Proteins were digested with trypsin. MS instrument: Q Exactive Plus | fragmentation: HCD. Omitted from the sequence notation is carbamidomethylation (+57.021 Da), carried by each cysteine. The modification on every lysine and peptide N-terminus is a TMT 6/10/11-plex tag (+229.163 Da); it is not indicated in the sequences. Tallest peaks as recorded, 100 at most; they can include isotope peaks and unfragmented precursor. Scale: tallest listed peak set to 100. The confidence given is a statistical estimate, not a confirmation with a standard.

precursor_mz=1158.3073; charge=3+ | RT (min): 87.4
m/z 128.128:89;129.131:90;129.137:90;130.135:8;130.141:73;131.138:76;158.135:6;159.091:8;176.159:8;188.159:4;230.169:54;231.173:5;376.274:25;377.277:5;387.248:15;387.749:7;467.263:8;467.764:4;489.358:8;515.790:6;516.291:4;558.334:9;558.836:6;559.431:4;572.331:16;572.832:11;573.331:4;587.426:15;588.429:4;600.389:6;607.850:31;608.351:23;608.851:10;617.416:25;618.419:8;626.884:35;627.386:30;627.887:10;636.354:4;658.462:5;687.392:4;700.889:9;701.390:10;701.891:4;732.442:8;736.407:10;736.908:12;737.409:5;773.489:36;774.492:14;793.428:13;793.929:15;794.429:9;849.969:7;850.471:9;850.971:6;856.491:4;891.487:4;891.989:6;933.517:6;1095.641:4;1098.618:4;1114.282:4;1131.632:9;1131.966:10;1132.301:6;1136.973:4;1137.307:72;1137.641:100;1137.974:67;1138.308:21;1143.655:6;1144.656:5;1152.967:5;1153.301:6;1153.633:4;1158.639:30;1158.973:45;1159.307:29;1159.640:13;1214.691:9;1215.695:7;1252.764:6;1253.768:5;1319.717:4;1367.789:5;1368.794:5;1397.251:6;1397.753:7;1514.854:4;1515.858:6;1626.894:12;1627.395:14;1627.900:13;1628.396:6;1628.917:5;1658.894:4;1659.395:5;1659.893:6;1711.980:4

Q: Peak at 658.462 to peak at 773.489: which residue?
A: The difference is 115.027, which corresponds to aspartate (D), residue mass 115.027.

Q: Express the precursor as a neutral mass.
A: First m/z − 1.00728, then × 3: 3471.900 Da.

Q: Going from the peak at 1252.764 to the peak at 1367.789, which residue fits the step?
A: The interval measures 115.025 and matches aspartate (D), residue mass 115.027.

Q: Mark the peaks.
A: reporter = 128.13 | reporter = 129.13 | reporter = 129.14 | reporter = 130.14 | reporter = 130.14 | reporter = 131.14 | imm. W = 159.09 | cleaved tag = 230.17 | cleaved tag M+1 = 231.17 | y1 = 376.27 | y1 M+1 = 377.28 | b3²⁺ = 387.25 | b3²⁺ M+1 = 387.75 | b4²⁺ = 467.26 | b4²⁺ M+1 = 467.76 | y2 = 489.36 | b5²⁺ = 515.79 | b5²⁺ M+1 = 516.29 | a1 = 559.43 | b6²⁺ = 572.33 | b6²⁺ M+1 = 572.83 | b6²⁺ M+2 = 573.33 | b1 = 587.43 | b1 M+1 = 588.43 | y3-NH3 = 600.39 | b7²⁺ = 607.85 | b7²⁺ M+1 = 608.35 | b7²⁺ M+2 = 608.85 | y3 = 617.42 | y3 M+1 = 618.42 | y6²⁺ = 626.88 | y6²⁺ M+1 = 627.39 | y6²⁺ M+2 = 627.89 | int. DYK = 636.35 | b2 = 658.46 | b8²⁺ = 700.89 | b8²⁺ M+1 = 701.39 | b8²⁺ M+2 = 701.89 | y4 = 732.44 | b9²⁺ = 736.41 | b9²⁺ M+1 = 736.91 | b9²⁺ M+2 = 737.41 | b3 = 773.49 | b3 M+1 = 774.49 | b10²⁺ = 793.43 | b10²⁺ M+1 = 793.93 | b10²⁺ M+2 = 794.43 | b11²⁺ = 849.97 | b11²⁺ M+1 = 850.47 | b11²⁺ M+2 = 850.97 | b4 = 933.52 | prec-CH4SO³⁺ = 1136.97 | b6 = 1143.66 | b6 M+1 = 1144.66 | b7 = 1214.69 | b7 M+1 = 1215.70 | y6 = 1252.76 | y6 M+1 = 1253.77 | y7 = 1367.79 | y7 M+1 = 1368.79 | y8 = 1514.85 | y8 M+1 = 1515.86

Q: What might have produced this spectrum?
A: KADCPIAWANLM[Oxidation]LFDYKDQLK - firm

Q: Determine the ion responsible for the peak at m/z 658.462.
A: What appears at m/z 658.462 is b2, namely the first 2 residues (KA), charge 1+.

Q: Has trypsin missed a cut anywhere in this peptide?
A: 2 in total, after K1 and K17.

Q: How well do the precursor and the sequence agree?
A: With a calculated m/z of 1158.3096, the error comes to -2.0 ppm.